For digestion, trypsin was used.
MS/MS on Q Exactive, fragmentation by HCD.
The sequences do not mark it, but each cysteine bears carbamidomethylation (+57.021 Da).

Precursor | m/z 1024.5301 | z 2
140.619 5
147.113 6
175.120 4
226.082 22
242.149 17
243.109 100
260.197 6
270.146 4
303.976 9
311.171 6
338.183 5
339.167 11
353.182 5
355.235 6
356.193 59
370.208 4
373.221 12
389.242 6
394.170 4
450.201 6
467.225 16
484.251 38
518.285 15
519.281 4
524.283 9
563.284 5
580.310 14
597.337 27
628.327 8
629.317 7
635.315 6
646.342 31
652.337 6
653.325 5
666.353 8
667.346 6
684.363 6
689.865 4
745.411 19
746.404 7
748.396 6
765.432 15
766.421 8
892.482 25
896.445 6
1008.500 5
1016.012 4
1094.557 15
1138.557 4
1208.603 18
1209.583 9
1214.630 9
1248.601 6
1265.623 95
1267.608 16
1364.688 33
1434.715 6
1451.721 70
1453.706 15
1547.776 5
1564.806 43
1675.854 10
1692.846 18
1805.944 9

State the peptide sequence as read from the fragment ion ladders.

Precursor m/z = 1024.5301, charge = 2+, neutral mass = 2047.046 Da.

From a start of water plus a proton (19.018), the y ions read from the C-terminal end:
y1 147.113: +128.095 = K
y2 260.197: +113.084 = L/I
y3 389.242: +129.045 = E
y4 518.285: +129.043 = E
y5 646.342: +128.057 = Q
y6 745.411: +99.069 = V
y7 892.482: +147.071 = F
y9 1094.557: +202.075 = a gap that fits A + M, or D + S (order open)
y10 1208.603: +114.046 = N
y11 1265.623: +57.020 = G
y12 1364.688: +99.065 = V
y13 1451.721: +87.033 = S
y14 1564.806: +113.085 = L/I
y15 1692.846: +128.040 = Q
y16 1805.944: +113.098 = L/I
Intact peptide (MH+) less the final y ion: 242.11 = a gap that fits E + L/I, or N + Q (order open)

b series, read from the N-terminus, starting from a proton (1.007):
b2 243.109: +242.102 = a gap that fits N + Q (order open)
b3 356.193: +113.084 = L/I
b4 484.251: +128.058 = Q
b5 597.337: +113.086 = L/I
b6 684.363: +87.026 = S

Sequence with mass gaps: [gap 242.102]LQLSVGN[gap 202.075]FVQEELK. I and L are not distinguished.

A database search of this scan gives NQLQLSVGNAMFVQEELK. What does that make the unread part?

242.102 Da is NQ, whose residues add up to 242.102.
202.075 Da is AM, whose residues add up to 202.078.
Calculated mass 2047.041 Da; observed 2047.046 Da.

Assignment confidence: 99%
Fragment annotation: {"147.113": "y(1)", "226.082": "b(2)-NH3", "242.149": "QL internal", "243.109": "b(2)", "260.197": "y(2)", "338.183": "b(3)-H2O", "339.167": "b(3)-NH3", "355.235": "LQL internal", "356.193": "b(3)", "370.208": "QLQ internal", "389.242": "y(3)", "467.225": "b(4)-NH3", "484.251": "b(4)", "518.285": "y(4)", "580.310": "b(5)-NH3", "597.337": "b(5)", "628.327": "y(5)-H2O", "629.317": "y(5)-NH3", "646.342": "y(5)", "666.353": "b(6)-H2O", "667.346": "b(6)-NH3", "684.363": "b(6)", "745.411": "y(6)", "765.432": "b(7)-H2O", "892.482": "y(7)", "1016.012": "prec-NH3^2", "1094.557": "y(9)", "1138.557": "b(11)-H2O", "1208.603": "y(10)", "1248.601": "y(11)-NH3", "1265.623": "y(11)", "1364.688": "y(12)", "1451.721": "y(13)", "1547.776": "y(14)-NH3", "1564.806": "y(14)", "1675.854": "y(15)-NH3", "1692.846": "y(15)", "1805.944": "y(16)"}